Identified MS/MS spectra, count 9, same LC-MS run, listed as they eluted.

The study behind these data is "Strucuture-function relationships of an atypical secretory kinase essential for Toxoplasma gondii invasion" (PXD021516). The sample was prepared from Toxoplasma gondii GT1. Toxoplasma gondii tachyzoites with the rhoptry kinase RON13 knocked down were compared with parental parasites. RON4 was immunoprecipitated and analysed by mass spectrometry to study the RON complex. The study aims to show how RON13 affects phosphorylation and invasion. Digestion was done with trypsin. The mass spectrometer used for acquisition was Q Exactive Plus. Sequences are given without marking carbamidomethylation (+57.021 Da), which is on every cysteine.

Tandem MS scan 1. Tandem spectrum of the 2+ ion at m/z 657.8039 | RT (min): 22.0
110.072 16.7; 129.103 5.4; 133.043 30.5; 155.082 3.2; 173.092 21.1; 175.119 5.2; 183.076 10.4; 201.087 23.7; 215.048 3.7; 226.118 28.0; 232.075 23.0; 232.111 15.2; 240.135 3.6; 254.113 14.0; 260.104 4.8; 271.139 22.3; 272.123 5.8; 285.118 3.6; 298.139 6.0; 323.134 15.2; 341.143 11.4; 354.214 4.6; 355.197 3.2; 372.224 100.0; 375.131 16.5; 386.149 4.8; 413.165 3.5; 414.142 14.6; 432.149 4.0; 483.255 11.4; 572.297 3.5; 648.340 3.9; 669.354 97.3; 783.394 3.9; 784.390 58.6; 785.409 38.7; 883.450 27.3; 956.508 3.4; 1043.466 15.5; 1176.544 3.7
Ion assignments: 372.224 = y3 +PQK, 572.297 = y5 +AE, 669.354 = y6 +P, 784.390 = y7 +D, 883.450 = y8 +V, 1043.466 = y9 +C, 201.087 = b2 +EA, 272.123 = b3 +A, 432.149 = b4 +C, 129.103 = y1-H2O, 354.214 = y3-H2O, 355.197 = y3-NH3, 483.255 = y4-H2O, 183.076 = b2-H2O, 254.113 = b3-H2O, 414.142 = b4-H2O, 173.092 = a2, 226.118 = int(PQ), 232.075 = int(AC), 232.111 = int(CV-CO), 260.104 = int(CV), 298.139 = int(PAE), 375.131 = int(CVD), 413.165 = int(DPAE), 133.043 = immonium C(cam)
Likeliest peptide: EAACVDPAEPQK - very strong
Modified residues: only the fixed ones
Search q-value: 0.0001
Observed mass: 1313.593 Da
Residues the ladder does not order: E1-A2, A8-E9, P10-K12

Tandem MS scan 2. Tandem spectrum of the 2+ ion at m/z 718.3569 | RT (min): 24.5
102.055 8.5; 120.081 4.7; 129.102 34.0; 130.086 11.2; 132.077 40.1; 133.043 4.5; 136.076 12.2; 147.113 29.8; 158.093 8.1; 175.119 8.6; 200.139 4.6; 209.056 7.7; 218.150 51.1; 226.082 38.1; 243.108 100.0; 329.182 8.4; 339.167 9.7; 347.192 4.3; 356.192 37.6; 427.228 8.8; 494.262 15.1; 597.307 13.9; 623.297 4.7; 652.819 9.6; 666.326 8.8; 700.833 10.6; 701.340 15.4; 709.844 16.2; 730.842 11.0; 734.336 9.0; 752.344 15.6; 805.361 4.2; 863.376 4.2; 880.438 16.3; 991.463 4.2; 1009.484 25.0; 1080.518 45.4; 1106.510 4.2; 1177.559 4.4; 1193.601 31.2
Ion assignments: 147.113 = y1 +K, 218.150 = y2 +A, 347.192 = y3 +E, 494.262 = y4 +F, 623.297 = y5 +E, 752.344 = y6 +E, 880.438 = y7 +K, 1009.484 = y8 +E, 1080.518 = y9 +A, 1193.601 = y10 +L, 597.307 = y10 2+, 243.108 = b2 +NQ, 356.192 = b3 +L, 427.228 = b4 +A, 129.102 = y1-H2O, 130.086 = y1-NH3, 200.139 = y2-H2O, 329.182 = y3-H2O, 734.336 = y6-H2O, 991.463 = y8-H2O, 652.819 = y11-NH3 2+, 226.082 = b2-NH3, 339.167 = b3-NH3, 709.844 = precursor-NH3 2+, 102.055 = immonium E, 120.081 = immonium F
Likeliest peptide: NQLAEKEEFEAK - very strong
Modified residues: none
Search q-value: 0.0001
Observed mass: 1434.699 Da
Residues the ladder does not order: N1-Q2

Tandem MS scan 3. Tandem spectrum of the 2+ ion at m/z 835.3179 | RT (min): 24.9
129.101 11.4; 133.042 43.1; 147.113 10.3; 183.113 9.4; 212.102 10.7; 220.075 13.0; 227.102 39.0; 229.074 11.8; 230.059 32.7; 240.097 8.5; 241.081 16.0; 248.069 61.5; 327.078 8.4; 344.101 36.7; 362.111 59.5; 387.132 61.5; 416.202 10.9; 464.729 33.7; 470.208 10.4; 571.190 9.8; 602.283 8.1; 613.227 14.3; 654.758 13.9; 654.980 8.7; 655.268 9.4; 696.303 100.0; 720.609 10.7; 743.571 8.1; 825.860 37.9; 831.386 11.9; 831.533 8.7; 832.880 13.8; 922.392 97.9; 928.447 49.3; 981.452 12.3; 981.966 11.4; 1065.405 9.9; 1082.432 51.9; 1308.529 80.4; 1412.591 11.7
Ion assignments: 147.113 = y1 +K, 470.208 = y3 +CY, 696.303 = y5 +PE, 922.392 = y7 +PE, 1082.432 = y8 +C, 1308.529 = y10 +PE, 654.758 = y10 2+, 248.069 = b2 +CS, 362.111 = b3 +N, 129.101 = y1-H2O, 1065.405 = y8-NH3, 230.059 = b2-H2O, 344.101 = b3-H2O, 571.190 = b5-NH3, 133.042 = a1, 220.075 = a2, 212.102 = int(NP), 227.102 = int(PE), 387.132 = int(PEC), 613.227 = int(PECPE)
Likeliest peptide: CSNPECPEPECYK - very strong
Modified residues: only the fixed ones
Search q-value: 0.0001
Observed mass: 1668.621 Da
Residues the ladder does not order: C1-S2, P4-E5, P7-E8, P9-E10, C11-Y12

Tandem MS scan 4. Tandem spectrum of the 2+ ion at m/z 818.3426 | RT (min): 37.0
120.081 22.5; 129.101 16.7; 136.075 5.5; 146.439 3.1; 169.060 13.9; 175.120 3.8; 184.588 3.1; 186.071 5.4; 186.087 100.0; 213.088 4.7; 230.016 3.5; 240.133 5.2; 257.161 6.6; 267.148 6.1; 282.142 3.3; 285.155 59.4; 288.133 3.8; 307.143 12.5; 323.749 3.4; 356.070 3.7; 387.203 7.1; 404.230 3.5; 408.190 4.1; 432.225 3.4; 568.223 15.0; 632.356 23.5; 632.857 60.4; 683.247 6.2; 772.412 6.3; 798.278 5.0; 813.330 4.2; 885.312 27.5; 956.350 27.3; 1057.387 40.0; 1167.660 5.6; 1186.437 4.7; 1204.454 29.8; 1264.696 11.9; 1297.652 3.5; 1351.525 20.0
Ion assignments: 307.143 = y2 +CK, 408.190 = y3 +T, 568.223 = y4 +C, 683.247 = y5 +D, 798.278 = y6 +D, 885.312 = y7 +S, 956.350 = y8 +A, 1057.387 = y9 +T, 1204.454 = y10 +F, 1351.525 = y11 +F, 186.087 = b2 +AN, 285.155 = b3 +V, 432.225 = b4 +F, 129.101 = y1-H2O, 1186.437 = y10-H2O, 169.060 = b2-NH3, 267.148 = b3-H2O, 257.161 = a3, 404.230 = a4, 120.081 = immonium F
Likeliest peptide: ANVFFTASDDCTCK - very strong
Modified residues: only the fixed ones
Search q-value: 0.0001
Observed mass: 1634.671 Da
Residues the ladder does not order: A1-N2, C13-K14

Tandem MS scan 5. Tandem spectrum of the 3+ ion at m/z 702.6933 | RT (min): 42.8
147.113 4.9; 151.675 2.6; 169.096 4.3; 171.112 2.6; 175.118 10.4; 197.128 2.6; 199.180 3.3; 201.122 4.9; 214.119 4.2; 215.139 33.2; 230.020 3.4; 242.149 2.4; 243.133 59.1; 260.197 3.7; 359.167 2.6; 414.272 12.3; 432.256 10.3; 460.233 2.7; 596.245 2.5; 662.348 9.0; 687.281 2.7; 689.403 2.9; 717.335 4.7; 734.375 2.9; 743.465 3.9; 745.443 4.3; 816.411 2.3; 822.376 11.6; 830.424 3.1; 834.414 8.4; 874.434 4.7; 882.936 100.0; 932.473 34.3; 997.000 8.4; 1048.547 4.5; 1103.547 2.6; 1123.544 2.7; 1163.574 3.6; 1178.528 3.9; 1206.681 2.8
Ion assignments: 175.118 = y1 +R, 432.256 = y4 +GIS, 662.348 = y6 +TE, 822.376 = y7 +C, 1048.547 = y9 +LL, 1163.574 = y10 +D, 834.414 = y14 2+, 882.936 = y15 2+ +P, 932.473 = y16 2+ +V, 997.000 = y17 2+ +E, 243.133 = b2 +IE, 874.434 = y15-NH3 2+, 215.139 = a2, 169.096 = int(PA), 171.112 = int(GI), 197.128 = int(VP), 201.122 = int(IS), 717.335 = int(PANRYD)
Likeliest peptide: IEVPANRYDLLCTEGISR - very strong
Modified residues: only the fixed ones
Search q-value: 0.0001
Observed mass: 2105.058 Da
Residues the ladder does not order: A5-Y8, T13-E14, G15-S17

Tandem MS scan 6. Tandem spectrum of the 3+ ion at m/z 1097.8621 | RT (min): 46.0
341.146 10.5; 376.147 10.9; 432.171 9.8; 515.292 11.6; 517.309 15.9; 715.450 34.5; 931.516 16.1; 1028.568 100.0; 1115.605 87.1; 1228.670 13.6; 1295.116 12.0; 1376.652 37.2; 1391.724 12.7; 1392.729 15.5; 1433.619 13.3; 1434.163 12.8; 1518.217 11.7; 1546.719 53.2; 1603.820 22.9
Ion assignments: 517.309 = y4, 715.450 = y6 +VV, 931.516 = y8 +TD, 1028.568 = y9 +P, 1115.605 = y10 +S, 1228.670 = y11 +L, 1603.820 = y14 +PDY, 341.146 = int(GPAD), 376.147 = int(PDY)
Likeliest peptide: TVGPADYDEERPEQTPDYLSPTDVVTLQR - strong
Modified residues: none
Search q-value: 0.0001
Observed mass: 3290.564 Da
Residues the ladder does not order: T1-T15, P16-Y18, T22-D23, T26-R29

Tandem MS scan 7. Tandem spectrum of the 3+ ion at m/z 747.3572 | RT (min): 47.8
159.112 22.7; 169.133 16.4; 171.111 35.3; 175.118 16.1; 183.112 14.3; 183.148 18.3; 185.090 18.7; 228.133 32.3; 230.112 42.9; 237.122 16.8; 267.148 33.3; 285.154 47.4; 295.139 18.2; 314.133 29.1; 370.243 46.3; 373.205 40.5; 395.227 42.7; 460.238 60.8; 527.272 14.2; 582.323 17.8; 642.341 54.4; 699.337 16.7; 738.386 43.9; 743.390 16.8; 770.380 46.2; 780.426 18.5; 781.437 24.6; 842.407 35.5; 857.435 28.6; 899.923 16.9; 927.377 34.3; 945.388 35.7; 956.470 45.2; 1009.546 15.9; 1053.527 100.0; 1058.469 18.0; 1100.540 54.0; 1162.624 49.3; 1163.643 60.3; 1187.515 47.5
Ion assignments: 175.118 = y1 +R, 699.337 = y5, 770.380 = y6 +A, 956.470 = y8 +SV, 1053.527 = y9 +P, 527.272 = y9 2+, 945.388 = b8, 1058.469 = b9 +L, 1187.515 = b10 +E, 927.377 = b8-H2O, 314.133 = int(EPS)
Likeliest peptide: RNDIDDESLEPSVAFETFR - strong
Modified residues: none
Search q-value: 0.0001
Observed mass: 2239.050 Da
Residues the ladder does not order: R1-S8, S12-V13, F15-F18

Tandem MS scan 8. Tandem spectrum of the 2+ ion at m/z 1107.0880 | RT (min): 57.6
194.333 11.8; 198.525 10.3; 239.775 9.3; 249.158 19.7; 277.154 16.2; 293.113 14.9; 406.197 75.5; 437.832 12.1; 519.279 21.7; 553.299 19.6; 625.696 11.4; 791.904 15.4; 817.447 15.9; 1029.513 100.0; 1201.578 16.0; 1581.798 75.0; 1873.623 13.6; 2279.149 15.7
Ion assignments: 817.447 = y9, 1029.513 = y11 +PD, 1201.578 = y13 +GD, 1581.798 = y17, 277.154 = b2 +LY, 406.197 = b3 +E, 519.279 = b4 +L, 249.158 = a2, 293.113 = int(YE), 553.299 = int(PGLLGD)
Likeliest peptide: LYELLPGLLGDPDVGVASDAAK - strong
Modified residues: none
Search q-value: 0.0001
Observed mass: 2212.161 Da
Residues the ladder does not order: L1-Y2, P6-L9, G10-D11, P12-D13, V14-K22

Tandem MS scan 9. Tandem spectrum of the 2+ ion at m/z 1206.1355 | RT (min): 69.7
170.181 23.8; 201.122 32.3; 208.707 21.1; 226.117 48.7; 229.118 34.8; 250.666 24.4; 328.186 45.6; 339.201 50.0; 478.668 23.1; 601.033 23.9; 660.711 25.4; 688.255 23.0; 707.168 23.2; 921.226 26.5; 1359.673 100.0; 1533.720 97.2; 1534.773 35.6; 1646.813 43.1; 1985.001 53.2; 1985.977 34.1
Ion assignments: 1359.673 = y11, 1533.720 = y13 +SS, 1646.813 = y14 +I, 1985.001 = y17 +PQL, 229.118 = b2 +DL, 328.186 = b3 +V, 201.122 = a2, 226.117 = int(PQ), 339.201 = int(PQL)
Likeliest peptide: DLVVPQLISSPAWQEVTEMLR - strong
Modified residues: none
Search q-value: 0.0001
Observed mass: 2410.256 Da
Residues the ladder does not order: D1-L2, P5-L7, P11-R21